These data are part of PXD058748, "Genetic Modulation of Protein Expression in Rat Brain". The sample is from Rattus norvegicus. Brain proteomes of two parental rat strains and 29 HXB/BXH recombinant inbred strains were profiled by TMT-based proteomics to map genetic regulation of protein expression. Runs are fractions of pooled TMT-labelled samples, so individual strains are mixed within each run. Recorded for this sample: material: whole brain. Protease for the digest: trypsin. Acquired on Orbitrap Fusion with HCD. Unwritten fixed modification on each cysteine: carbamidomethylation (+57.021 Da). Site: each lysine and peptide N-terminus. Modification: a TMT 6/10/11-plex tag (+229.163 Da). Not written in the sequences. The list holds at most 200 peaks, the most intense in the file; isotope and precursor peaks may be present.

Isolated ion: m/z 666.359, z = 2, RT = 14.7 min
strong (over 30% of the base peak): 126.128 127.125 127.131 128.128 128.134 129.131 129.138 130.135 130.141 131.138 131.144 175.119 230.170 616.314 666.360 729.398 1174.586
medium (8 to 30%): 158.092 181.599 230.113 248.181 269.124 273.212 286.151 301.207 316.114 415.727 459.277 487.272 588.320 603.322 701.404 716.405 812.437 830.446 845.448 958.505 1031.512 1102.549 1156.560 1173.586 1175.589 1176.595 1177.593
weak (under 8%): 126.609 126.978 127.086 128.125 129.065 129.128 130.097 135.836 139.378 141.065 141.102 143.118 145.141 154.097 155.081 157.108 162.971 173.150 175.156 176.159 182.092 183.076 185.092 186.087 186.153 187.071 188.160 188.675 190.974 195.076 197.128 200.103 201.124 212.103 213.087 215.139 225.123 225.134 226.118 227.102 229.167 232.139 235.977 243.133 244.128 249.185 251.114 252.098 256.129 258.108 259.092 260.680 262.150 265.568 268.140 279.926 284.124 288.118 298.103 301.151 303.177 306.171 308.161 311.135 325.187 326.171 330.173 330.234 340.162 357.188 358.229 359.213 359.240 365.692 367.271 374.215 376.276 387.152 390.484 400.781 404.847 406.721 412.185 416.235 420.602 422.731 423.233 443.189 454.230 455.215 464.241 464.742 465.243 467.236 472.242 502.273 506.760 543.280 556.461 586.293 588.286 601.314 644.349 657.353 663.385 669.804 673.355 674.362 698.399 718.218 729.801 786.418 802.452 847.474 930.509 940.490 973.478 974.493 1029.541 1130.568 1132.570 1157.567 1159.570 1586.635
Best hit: AGEEITQAQR - high, 99%
PTMs: only the fixed ones | Elemental formula: C52[13C]4H95N16[15N]O20 | Monoisotopic mass: 1330.7044 Da | Neutral mass: 1330.703 Da | Residues whose order the peaks leave open: none
Peak annotations: 175.119 [y1]; 303.177 [y2]; 374.215 [y3]; 502.273 [y4]; 603.322 [y5]; 716.405 [y6]; 845.448 [y7]; 1031.512 [y9]; 301.207 [b1]; 358.229 [b2]; 487.272 [b3]; 616.314 [b4]; 729.398 [b5]; 830.446 [b6]; 958.505 [b7]; 1029.541 [b8]; 157.108 [y1-H2O]; 158.092 [y1-NH3]; 286.151 [y2-NH3]; 357.188 [y3-NH3]; 586.293 [y5-NH3]; 698.399 [y6-H2O]; 812.437 [b6-H2O]; 940.490 [b7-H2O]; 273.212 [a1]; 330.234 [a2]; 459.277 [a3]; 588.320 [a4]; 701.404 [a5]; 802.452 [a6]; 930.509 [a7]; 657.353 [parent-H2O 2+]; 666.360 [parent 2+]; 187.071 [int(GE)]; 197.128 [int(IT-H2O)]; 200.103 [int(QA)]; 212.103 [int(TQ-H2O)]; 215.139 [int(IT)]; 225.123 [int(EI-H2O)]; 230.113 [int(TQ)]; 243.133 [int(EI)]; 259.092 [int(EE)]; 298.103 [int(GEE-H2O)]; 301.151 [int(TQA)]; 316.114 [int(GEE)]; 472.242 [int(EITQ)]; 230.170 [whole tag]; 126.128 [reporter]; 127.125 [reporter]; 127.131 [reporter]; 128.125 [reporter]; 128.128 [reporter]; 128.134 [reporter]; 129.128 [reporter]; 129.131 [reporter]; 129.138 [reporter]; 130.135 [reporter]; 130.141 [reporter]; 131.138 [reporter]; 131.144 [reporter]